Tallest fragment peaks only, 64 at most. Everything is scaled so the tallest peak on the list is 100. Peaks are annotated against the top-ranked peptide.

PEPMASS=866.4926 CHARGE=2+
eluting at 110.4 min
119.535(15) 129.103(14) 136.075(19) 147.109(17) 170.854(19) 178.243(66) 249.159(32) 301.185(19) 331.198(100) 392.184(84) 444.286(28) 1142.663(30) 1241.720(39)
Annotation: 331.198 -> y3, 444.286 -> y4, 1142.663 -> y10, 1241.720 -> y11, 392.184 -> b3, 129.103 -> y1-H2O, 249.159 -> a2, 136.075 -> Imm-Y
Possible sequences:
  LYDVVELTELIIPSK: 90%
Precursor error: +0.0 ppm; Observed mass: 1730.971 Da; Residues whose order the peaks leave open: L1-D3, E6-I11, P13-K15

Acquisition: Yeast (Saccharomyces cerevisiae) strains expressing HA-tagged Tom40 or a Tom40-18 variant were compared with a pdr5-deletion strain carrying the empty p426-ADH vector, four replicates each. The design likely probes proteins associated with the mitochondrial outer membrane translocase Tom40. The sample: organism: Saccharomyces cerevisiae. Cleavage enzyme: trypsin. Tandem mass spectra were obtained by HCD.